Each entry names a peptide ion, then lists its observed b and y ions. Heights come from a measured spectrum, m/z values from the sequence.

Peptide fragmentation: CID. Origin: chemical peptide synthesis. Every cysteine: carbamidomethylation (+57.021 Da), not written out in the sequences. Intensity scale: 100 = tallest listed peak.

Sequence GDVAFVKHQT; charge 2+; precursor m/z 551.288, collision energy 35
173.056	3	b2
248.124	7	y2
272.124	16	b3
306.677	2	y5++
343.161	12	b4
380.211	11	y6++
385.183	14	y3
415.730	22	y7++
427.730	6	b8++
465.264	87	y8++
490.230	18	b5
491.759	100	b9++
513.278	36	y4
522.777	20	y9++
589.298	14	b6
612.346	27	y5
717.393	2	b7
759.415	42	y6
830.452	15	y7
854.452	5	b8

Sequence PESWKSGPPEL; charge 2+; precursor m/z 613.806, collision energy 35
227.103	24	b2
261.145	2	y2
314.135	12	b3
358.197	14	y3
386.685	2	b7++
435.211	2	b8++
455.250	36	y4
457.243	3	y8++
483.738	11	b9++
500.214	25	b4
512.271	15	y5
548.259	100	b10++
565.280	6	y10++
599.304	25	y6
628.309	12	b5
715.341	5	b6
727.398	32	y7
772.362	12	b7
869.415	12	b8
913.478	13	y8
966.468	5	b9
1000.510	61	y9
1095.510	5	b10
1129.552	4	y10

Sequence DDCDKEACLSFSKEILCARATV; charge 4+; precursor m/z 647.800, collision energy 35
219.134	2	y2
231.061	2	b2
259.158	1	y5++
290.171	1	y3
339.174	8	y6++
382.132	2	b6++
387.553	2	y10+++
391.092	2	b3
395.716	10	y7++
416.564	1	y11+++
417.650	3	b7++
446.272	5	y4
452.258	4	y8++
465.587	3	y12+++
494.598	5	y13+++
497.666	12	b8++
506.119	5	b4
516.779	7	y9++
517.309	20	y5
519.550	7	b13+++
532.292	14	y14+++
554.208	19	b9++
562.564	10	b14+++
580.826	18	y10++
585.636	15	y15+++
597.724	33	b10++
600.259	14	b15+++
609.315	15	y16+++
624.342	37	y11++
634.214	15	b5
671.258	7	b11++
677.340	41	y6
691.297	10	b17+++
695.027	5	y18+++
697.877	40	y12++
714.774	7	b12++
733.370	19	y19+++
741.393	100	y13++
763.256	8	b6
767.010	15	b19+++
778.821	9	b13++
786.713	16	y20+++
790.424	14	y7
797.935	40	y14++
824.372	58	b21+++
825.056	39	y21+++
834.293	14	b7
843.343	30	b14++
877.950	8	y15++
899.885	71	b15++
903.508	9	y8
913.469	15	y16++
956.427	20	b16++
977.990	1	y17++
994.324	9	b8
1032.551	1	y9
1036.442	2	b17++
1107.408	4	b9

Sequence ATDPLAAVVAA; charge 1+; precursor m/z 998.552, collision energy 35
569.293	3	b6
640.330	9	b7
711.440	4	y8
739.398	50	b8
838.467	100	b9
909.504	88	b10

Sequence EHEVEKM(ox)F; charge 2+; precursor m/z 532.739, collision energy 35
166.086	4	y1
248.114	1	b4++
267.109	14	b2
285.633	1	y4++
313.122	10	y2
335.167	8	y5++
396.151	14	b3
399.689	8	y6++
441.217	50	y3
450.200	100	b7++
468.218	32	y7++
495.220	17	b4
570.259	17	y4
624.262	4	b5
669.328	23	y5
752.357	18	b6
798.370	36	y6
899.393	2	b7

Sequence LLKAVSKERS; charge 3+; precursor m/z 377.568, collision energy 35
227.175	7	b2
260.148	2	y4++
262.151	2	y2
303.664	4	y5++
353.198	2	y6++
388.717	10	y7++
391.194	8	y3
435.276	2	b8++
452.764	100	y8++
509.306	72	y9++
513.327	10	b9++
519.289	2	y4
525.376	2	b5
606.321	4	y5
612.408	2	b6
705.389	3	y6
776.426	6	y7

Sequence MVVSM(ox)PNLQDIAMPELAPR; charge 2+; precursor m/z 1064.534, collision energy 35
343.209	3	y3
417.217	2	b4
456.293	5	y4
564.252	5	b5
585.336	2	y5
682.388	100	y6
775.348	2	b7
782.911	9	y14++
813.429	24	y7
856.429	6	y15++
884.466	28	y8
888.432	3	b8
899.945	9	y16++
949.479	12	y17++
997.550	9	y9
999.013	5	y18++
1016.490	6	b9
1112.577	14	y10
1131.517	3	b10
1240.635	9	y11
1244.601	8	b11
1315.638	10	b12
1353.719	7	y12
1446.679	41	b13
1564.815	57	y14
1672.774	3	b15
1711.851	4	y15
1785.858	6	b16
1798.883	2	y16
1856.896	9	b17

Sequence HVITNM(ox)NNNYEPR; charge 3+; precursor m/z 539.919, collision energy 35
175.119	14	y1
201.111	2	y3++
226.137	2	b4++
237.135	7	b2
272.172	95	y2
282.642	5	y4++
283.158	4	b5++
339.664	5	y5++
350.219	12	b3
356.676	42	b6++
396.685	14	y6++
401.214	67	y3
413.697	23	b7++
451.266	12	b4
453.707	18	y7++
470.719	61	b8++
527.740	37	b9++
564.278	63	y4
565.309	40	b5
584.246	2	y9++
609.272	100	b10++
634.770	12	y10++
673.793	68	b11++
678.321	46	y5
691.312	7	y11++
712.345	18	b6
722.320	5	b12++
740.846	2	y12++
792.363	12	y6
826.388	7	b7
906.406	12	y7
1054.474	4	b9

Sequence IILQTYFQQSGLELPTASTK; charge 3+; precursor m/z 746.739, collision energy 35
227.175	8	b2
302.669	4	y6++
335.193	1	y3
340.259	6	b3
359.211	7	y7++
423.732	3	y8++
468.318	9	b4
480.274	2	y9++
507.277	2	y5
508.785	2	y10++
552.301	4	y11++
569.366	11	b5
604.330	46	y6
616.330	11	y12++
680.359	11	y13++
717.414	31	y7
732.429	25	b6
835.425	18	y15++
846.457	37	y8
879.497	8	b7
885.949	25	y16++
949.978	29	y17++
959.541	6	y9
1006.520	100	y18++
1007.556	9	b8
1016.562	12	y10
1063.062	2	y19++
1103.594	8	y11
1135.615	5	b9
1222.647	4	b10
1231.653	3	y12
1279.668	10	b11
1392.752	1	b12
1521.795	3	b13

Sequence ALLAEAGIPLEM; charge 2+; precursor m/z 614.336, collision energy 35
279.101	2	y2
298.213	2	b3
369.250	2	b4
489.238	92	y4
498.292	20	b5
569.329	5	b6
602.322	2	y5
626.351	2	b7
659.343	3	y6
730.380	27	y7
739.435	100	b8
859.423	4	y8
930.460	3	y9
949.572	5	b10
1078.614	7	b11

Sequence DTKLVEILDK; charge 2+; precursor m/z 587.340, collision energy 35
309.179	1	y5++
343.690	2	b6++
345.177	3	b3
375.224	5	y3
458.261	15	b4
479.303	27	y8++
488.308	9	y4
529.826	100	y9++
557.329	17	b5
617.350	15	y5
686.372	9	b6
716.419	26	y6
799.456	10	b7
829.503	27	y7
957.598	4	y8

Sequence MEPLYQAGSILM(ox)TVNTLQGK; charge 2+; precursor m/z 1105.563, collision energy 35
332.193	2	y3
445.277	4	y4
471.227	2	b4
546.325	5	y5
634.291	7	b5
660.367	19	y6
759.436	6	y7
762.349	8	b6
788.922	2	y15++
833.386	11	b7
860.484	18	y8
870.453	4	y16++
890.408	6	b8
926.995	2	y17++
975.522	100	y18++
977.440	10	b9
1007.519	20	y9
1040.043	2	y19++
1090.524	10	b10
1120.603	33	y10
1203.608	10	b11
1233.687	10	y11
1320.719	11	y12
1350.643	11	b12
1377.741	32	y13
1448.778	25	y14
1451.691	1	b13
1550.759	8	b14
1576.836	13	y15
1664.802	4	b15
1739.900	6	y16
1765.850	2	b16
1878.934	5	b17
1950.036	1	y18

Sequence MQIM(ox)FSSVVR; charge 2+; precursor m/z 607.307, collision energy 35
175.119	2	y1
260.106	32	b2
274.187	7	y2
373.190	19	b3
460.288	14	y4
477.758	23	y8++
520.226	15	b4
541.787	12	y9++
547.320	21	y5
667.294	8	b5
694.388	37	y6
754.326	5	b6
841.424	56	y7
940.427	4	b8
954.508	100	y8
1039.495	6	b9
1082.566	3	y9